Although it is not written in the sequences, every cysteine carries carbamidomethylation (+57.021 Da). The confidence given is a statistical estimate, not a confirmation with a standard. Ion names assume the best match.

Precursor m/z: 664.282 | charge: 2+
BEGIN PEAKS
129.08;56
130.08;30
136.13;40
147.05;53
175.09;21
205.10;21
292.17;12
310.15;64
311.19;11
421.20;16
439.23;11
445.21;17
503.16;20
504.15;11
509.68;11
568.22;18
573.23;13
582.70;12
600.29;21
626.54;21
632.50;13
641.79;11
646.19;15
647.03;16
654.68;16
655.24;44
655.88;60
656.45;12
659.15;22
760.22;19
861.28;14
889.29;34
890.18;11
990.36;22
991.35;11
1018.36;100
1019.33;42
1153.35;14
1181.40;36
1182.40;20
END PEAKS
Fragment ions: 147.05 is y1+ +K, 310.15 is y2+ +Y, 439.23 is y3+ +E, 568.22 is y4+ +E, 503.16 is b4+, 760.22 is b6+ +QE, 889.29 is b7+ +E, 445.21 is b7++, 1018.36 is b8+ +E, 509.68 is b8++, 1181.40 is b9+ +Y, 129.08 is y1-H2O+, 292.17 is y2-H2O+, 421.20 is y3-H2O+, 861.28 is a7+, 990.36 is a8+, 655.24 is prec-H2O++, 136.13 is immonium Y, 890.18 is b7+ M+1, 1019.33 is b8+ M+1, 1182.40 is b9+ M+1
Proposed sequence: ACRDQEEEYK, probability 99%
Chemical formula: C53H82N16O22S
Calculated monoisotopic mass: 1326.5510 Da
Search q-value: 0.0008
Protein: Keratin, type II cytoskeletal 78 (KRT78, Q8N1N4)
Organism: Homo sapiens

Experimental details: Species sampled: Homo sapiens. Sample conditions: material: cervical cytology cells (ThinPrep liquid-based sample); method: Orbitrap Fusion Lumos, DDA. Proteins were digested with trypsin. The fragment scans are low resolution (about ±0.5 m/z).